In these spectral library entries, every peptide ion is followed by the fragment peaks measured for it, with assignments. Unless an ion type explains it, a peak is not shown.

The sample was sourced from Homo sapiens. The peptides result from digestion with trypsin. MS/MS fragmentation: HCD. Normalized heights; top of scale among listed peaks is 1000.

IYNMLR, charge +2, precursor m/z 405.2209
136.076  509 immonium Y
175.119  133 y1
218.097  11 internal NM-CO
246.090  18 internal NM
249.160  575 a2
271.177  23 y2-NH3
277.154  100 b2
278.114  17 internal YN
288.204  24 y2
359.176  13 internal NML
402.219  12 y3-NH3
409.153  13 internal YNM
419.245  76 y3
516.262  87 y4-NH3
533.287  1000 y4
679.328  18 y5-NH3
696.351  475 y5
Reliability: confident